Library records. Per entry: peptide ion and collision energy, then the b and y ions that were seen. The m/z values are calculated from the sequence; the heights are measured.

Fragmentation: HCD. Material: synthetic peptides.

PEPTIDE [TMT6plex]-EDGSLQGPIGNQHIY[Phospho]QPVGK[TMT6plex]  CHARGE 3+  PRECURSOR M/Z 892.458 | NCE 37
359.21	10	b1
376.28	19	y1
433.30	58	y2
474.24	28	b2
531.26	4	b3
532.37	10	y3
618.29	21	b4
625.83	12	y8 2+
629.42	100	y4
731.38	23	b5
757.48	11	y5
775.39	6	y11 2+
781.89	19	b13 2+
838.43	8	b14 2+
859.44	43	b6
908.97	3	y14 2+
916.46	33	b7
959.95	8	b15 2+
1000.51	28	y6
1013.51	3	b8
1023.98	3	b16 2+
1113.59	12	y7
1126.59	13	b9
1183.62	6	b10
1250.65	4	y8
1297.66	10	b11
1425.72	11	b12

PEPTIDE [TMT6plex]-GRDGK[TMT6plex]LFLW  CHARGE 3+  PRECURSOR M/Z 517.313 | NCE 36
205.10	100	y1
222.15	18	b2 2+
279.66	65	b3 2+
308.17	8	b4 2+
318.18	48	y2
443.29	8	b2
486.80	18	b5 2+
543.35	35	b6 2+
558.32	20	b3
616.88	98	b7 2+
673.42	50	b8 2+
992.61	35	y6

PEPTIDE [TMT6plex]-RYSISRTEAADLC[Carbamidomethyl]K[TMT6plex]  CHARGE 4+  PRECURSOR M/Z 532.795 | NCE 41
193.64	5	b1 2+
268.66	7	y2 2+
275.17	1	b2 2+
318.69	1	b3 2+
325.20	1	y3 2+
331.53	2	b6 3+
376.28	63	y1
386.27	3	b1
408.23	11	b8 3+
418.75	1	b5 2+
431.91	5	b9 3+
455.59	6	b10 3+
493.93	100	b11 3+
496.80	2	b6 2+
531.62	3	b12 3+
536.31	83	y2
547.32	1	b7 2+
611.84	11	b8 2+
647.36	8	b9 2+
649.39	20	y3
682.88	12	b10 2+
690.36	3	y10 2+
740.39	85	b11 2+
764.42	6	y4
790.42	1	y12 2+
796.93	4	b12 2+
871.95	2	y13 2+
906.49	2	y6

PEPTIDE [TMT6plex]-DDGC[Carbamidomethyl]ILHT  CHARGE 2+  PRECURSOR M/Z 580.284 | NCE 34
120.07	3	y1
257.12	70	y2
345.20	9	b1
370.21	5	y3
460.22	19	b2
483.29	1	y4
517.25	8	b3
520.76	15	b7 2+
677.28	92	b4
700.34	2	y6
790.36	100	b5
903.44	83	b6

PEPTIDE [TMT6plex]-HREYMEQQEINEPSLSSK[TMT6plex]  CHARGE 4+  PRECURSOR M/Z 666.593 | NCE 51
326.69	14	b3 2+
367.23	9	b1
376.28	42	y1
408.22	18	b4 2+
463.31	59	y2
473.74	20	b5 2+
523.33	4	b2
538.26	61	b6 2+
550.34	100	y3
602.29	56	b7 2+
663.42	22	y4
666.32	49	b8 2+
730.84	25	b9 2+
750.46	23	y5
815.44	8	b4
847.51	13	y6
946.48	9	b5
1075.52	33	b6
1203.58	21	b7
1331.64	4	b8
1460.68	4	b9

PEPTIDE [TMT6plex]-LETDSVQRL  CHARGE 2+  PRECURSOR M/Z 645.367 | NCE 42
132.10	8	y1
288.20	15	y2
343.25	47	b1
416.26	8	y3
472.30	41	b2
515.33	6	y4
573.34	14	b3
579.82	13	b8 2+
602.36	97	y5
688.37	100	b4
717.39	6	y6
775.40	73	b5
818.44	15	y7
874.47	20	b6
947.48	19	y8
1002.53	12	b7

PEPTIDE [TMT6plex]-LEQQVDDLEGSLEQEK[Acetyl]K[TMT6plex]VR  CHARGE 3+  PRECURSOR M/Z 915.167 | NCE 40
175.12	54	y1
274.19	10	y2
343.25	62	b1
401.28	15	y4 2+
465.80	5	y5 2+
472.30	100	b2
529.83	15	y6 2+
594.35	11	y7 2+
600.36	82	b3
631.45	9	y3
650.89	8	y8 2+
722.92	23	y10 2+
728.41	89	b4
787.44	6	y11 2+
801.55	25	y4
827.48	25	b5
843.98	18	y12 2+
930.59	11	y5
942.51	35	b6
1057.54	97	b7
1170.62	23	b8
1187.69	16	y7
1299.66	9	b9
1300.78	11	y8
1356.68	5	b10
1387.81	7	y9
1444.83	20	y10
1573.87	9	y11

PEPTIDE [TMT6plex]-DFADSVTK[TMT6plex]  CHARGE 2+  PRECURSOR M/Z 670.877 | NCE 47
345.20	100	b1
376.28	28	y1
477.32	23	y2
492.27	23	b2
563.30	12	b3
576.39	5	y3
663.42	12	y4
678.33	55	b4
765.36	22	b5
778.45	3	y5
849.49	2	y6
864.43	3	b6
965.48	1	b7
996.56	1	y7

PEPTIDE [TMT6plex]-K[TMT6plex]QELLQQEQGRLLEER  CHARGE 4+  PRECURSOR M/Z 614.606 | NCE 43
175.12	94	y1
294.22	12	b1 2+
304.16	96	y2
358.25	20	b2 2+
422.77	100	b3 2+
433.20	15	y3
436.75	2	y7 2+
479.31	75	b4 2+
500.78	16	y8 2+
535.85	51	b5 2+
546.29	17	y4
565.30	2	y9 2+
587.43	5	b1
599.68	11	b11 3+
599.88	37	b6 2+
629.33	3	y10 2+
637.38	4	b12 3+
659.37	21	y5
663.91	12	b7 2+
675.07	3	b13 3+
693.36	3	y11 2+
718.09	6	b14 3+
728.43	9	b8 2+
749.90	6	y12 2+
761.10	5	b15 3+
792.46	2	b9 2+
806.44	7	y13 2+
844.53	7	b3
870.97	2	y14 2+
872.49	2	y7
934.99	2	y15 2+
957.61	5	b4
1000.55	2	y8

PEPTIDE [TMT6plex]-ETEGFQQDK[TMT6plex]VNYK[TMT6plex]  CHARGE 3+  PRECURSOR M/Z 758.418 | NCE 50
359.21	100	b1
376.28	51	y1
460.26	39	b2
539.34	32	y2
589.30	47	b3
646.32	64	b4
653.38	25	y3
752.45	15	y4
793.39	25	b5
921.45	16	b6
1164.54	17	b8

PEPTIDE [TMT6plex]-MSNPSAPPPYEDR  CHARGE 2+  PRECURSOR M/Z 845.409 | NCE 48
175.12	100	y1
290.15	40	y2
361.21	79	b1
388.68	3	y6 2+
419.19	8	y3
448.24	56	b2
562.29	100	b3
582.25	4	y4
659.34	15	b4
679.30	16	y5
746.37	27	b5
776.36	16	y6
817.41	15	b6
873.41	22	y7
944.45	5	y8
1128.53	7	y10

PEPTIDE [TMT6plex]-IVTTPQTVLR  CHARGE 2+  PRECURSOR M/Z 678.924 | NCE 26
175.12	50	y1
343.25	75	b1
442.32	50	b2
644.42	50	b4
713.43	25	y6
915.53	50	y8
1014.59	100	y9

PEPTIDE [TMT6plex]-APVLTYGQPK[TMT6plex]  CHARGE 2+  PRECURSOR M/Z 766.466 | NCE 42
301.21	65	b1
376.28	21	y1
398.26	16	b2
473.33	100	y2
497.33	27	b3
601.39	3	y3
610.41	20	b4
658.41	14	y4
711.46	12	b5
821.47	9	y5
874.52	3	b6
922.52	7	y6
931.55	5	b7
1035.60	3	y7
1059.60	4	b8
1231.72	2	y9

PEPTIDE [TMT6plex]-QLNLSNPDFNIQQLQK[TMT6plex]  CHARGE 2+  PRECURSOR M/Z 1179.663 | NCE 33
358.23	74	b1
376.28	67	y1
471.31	44	b2
504.33	57	y2
585.36	75	b3
617.42	40	y3
698.44	55	b4
730.41	2	y10 2+
745.48	31	y4
785.47	48	b5
873.54	38	y5
899.51	100	b6
986.62	14	y6
996.57	7	b7
1100.66	16	y7
1111.59	32	b8
1247.73	31	y8
1258.66	8	b9
1362.76	4	y9
1372.71	12	b10
1459.81	41	y10
1485.79	8	b11
1573.85	8	y11
1613.85	4	b12
1660.89	9	y12
1741.91	3	b13
1773.97	3	y13
1854.99	2	b14
1888.01	1	y14